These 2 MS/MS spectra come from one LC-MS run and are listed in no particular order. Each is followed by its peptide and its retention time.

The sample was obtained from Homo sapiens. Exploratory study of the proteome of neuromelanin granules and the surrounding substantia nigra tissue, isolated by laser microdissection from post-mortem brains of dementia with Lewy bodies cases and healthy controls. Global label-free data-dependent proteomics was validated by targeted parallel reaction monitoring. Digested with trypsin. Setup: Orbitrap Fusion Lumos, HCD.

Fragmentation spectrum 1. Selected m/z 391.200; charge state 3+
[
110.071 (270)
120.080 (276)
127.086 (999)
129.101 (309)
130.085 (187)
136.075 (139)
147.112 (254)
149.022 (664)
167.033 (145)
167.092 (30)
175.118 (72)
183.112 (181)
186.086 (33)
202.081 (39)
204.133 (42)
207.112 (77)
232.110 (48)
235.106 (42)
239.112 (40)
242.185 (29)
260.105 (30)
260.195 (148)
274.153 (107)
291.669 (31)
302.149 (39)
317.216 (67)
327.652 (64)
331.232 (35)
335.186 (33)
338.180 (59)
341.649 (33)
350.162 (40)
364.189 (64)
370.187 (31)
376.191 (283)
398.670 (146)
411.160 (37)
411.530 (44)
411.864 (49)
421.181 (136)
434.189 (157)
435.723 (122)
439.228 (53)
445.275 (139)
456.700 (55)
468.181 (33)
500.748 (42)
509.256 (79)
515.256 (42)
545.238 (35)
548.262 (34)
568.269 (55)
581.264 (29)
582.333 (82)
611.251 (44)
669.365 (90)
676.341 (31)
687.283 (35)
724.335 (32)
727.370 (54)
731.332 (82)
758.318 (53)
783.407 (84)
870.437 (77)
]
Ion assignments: 147.11 -> y1 +K, 260.20 -> y2 +L, 331.23 -> y3 +A, 445.28 -> y4 +N, 582.33 -> y5 +H, 291.67 -> y5++, 669.37 -> y6 +S, 335.19 -> y6++, 783.41 -> y7 +N, 870.44 -> y8 +S, 435.72 -> y8++, 509.26 -> y9++ +F, 302.15 -> b2 +[Carbamidomethyl]-PF, 421.18 -> b7++, 456.70 -> b8++ +A, 129.10 -> y1-H2O, 130.09 -> y1-NH3, 242.19 -> y2-H2O, 500.75 -> y9-NH3++, 127.09 -> a1, 274.15 -> a2, 186.09 -> NA internal, 202.08 -> SN internal, 207.11 -> FS-CO internal, 235.11 -> FS internal, 110.07 -> immonium H, 120.08 -> immonium F
Top candidate: [Carbamidomethyl]-PFSNSHNALK 90%
RT: 23.1 min

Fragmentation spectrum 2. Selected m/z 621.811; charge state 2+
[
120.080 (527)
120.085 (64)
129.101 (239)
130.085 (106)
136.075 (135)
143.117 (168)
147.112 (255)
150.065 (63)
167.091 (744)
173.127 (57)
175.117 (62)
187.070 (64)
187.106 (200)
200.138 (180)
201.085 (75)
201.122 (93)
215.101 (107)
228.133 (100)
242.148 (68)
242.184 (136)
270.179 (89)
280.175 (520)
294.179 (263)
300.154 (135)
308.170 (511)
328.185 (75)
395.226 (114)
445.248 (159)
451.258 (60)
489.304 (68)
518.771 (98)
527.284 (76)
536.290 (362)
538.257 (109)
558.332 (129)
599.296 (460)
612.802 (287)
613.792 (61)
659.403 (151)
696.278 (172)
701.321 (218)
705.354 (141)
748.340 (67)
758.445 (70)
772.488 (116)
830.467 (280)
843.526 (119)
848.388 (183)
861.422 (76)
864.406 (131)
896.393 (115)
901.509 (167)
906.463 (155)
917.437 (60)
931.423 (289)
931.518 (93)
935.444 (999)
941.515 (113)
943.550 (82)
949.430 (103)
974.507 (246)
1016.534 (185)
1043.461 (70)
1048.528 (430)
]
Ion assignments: 147.11 -> y1 +K, 294.18 -> y2 +F, 395.23 -> y3 +T, 705.35 -> y5 +YF, 935.44 -> y7 +TE, 1048.53 -> y8 +L, 308.17 -> b2 +H[Carbamidomethyl]L, 538.26 -> b4 +TE, 701.32 -> b5 +Y, 848.39 -> b6 +F, 949.43 -> b7 +T, 129.10 -> y1-H2O, 130.09 -> y1-NH3, 917.44 -> y7-H2O, 931.42 -> b7-H2O, 167.09 -> a1, 280.18 -> a2, 612.80 -> parent-H2O++, 120.08 -> immonium F, 136.08 -> immonium Y
Top candidate: H[Carbamidomethyl]LTEYFTFK 85%; else [Carbamidomethyl]-HLTEYFTFK 5%
Same sequence; the site is what is uncertain.
RT: 66.9 min